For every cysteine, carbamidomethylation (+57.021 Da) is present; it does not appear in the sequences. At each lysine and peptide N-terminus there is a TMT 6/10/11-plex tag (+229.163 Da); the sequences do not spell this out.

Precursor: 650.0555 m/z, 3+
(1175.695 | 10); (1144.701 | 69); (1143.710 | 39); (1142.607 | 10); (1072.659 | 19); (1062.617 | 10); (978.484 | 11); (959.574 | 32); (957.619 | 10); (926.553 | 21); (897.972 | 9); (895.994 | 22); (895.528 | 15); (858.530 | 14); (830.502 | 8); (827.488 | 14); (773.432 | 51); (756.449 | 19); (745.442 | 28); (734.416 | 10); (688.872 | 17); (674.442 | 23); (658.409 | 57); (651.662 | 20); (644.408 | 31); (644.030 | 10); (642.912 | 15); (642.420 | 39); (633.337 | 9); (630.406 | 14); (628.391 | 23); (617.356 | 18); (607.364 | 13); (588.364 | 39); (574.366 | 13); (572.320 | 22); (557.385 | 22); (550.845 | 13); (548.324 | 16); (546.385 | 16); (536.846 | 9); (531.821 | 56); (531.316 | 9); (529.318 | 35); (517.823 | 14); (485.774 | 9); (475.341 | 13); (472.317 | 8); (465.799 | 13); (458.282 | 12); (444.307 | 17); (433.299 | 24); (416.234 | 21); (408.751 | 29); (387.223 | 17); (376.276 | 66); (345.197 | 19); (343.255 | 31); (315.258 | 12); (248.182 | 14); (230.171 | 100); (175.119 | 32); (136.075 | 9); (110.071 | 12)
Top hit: NKDVFIPQDGK
Probability: 99%
Elemental formula: C80[13C]12H149N18[15N]3O24; Monoisotopic mass: 1947.1398 Da; Intensity explained: 29%; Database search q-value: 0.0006; Residues the ladder does not order: N1-D3, P7-Q8
Identified fragments:
tag ion 230.171
y1 376.276
y5 2+ 387.223
b3 2+ 408.751
y2 433.299
b4 2+ 458.282
b5 2+ 531.821
y3 548.324
b6 2+ 588.364
y5 773.432
b5 1062.617

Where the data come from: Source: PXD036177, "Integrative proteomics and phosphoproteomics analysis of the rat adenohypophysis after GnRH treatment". Species: Rattus norvegicus. The sample: material: adenohypophysis; multiplexed conditions: negative control and GnRH (gonadorelin) treated. Proteins were cut into peptides with trypsin. Mass spectrometer: Q Exactive HF. Fragmentation method: HCD.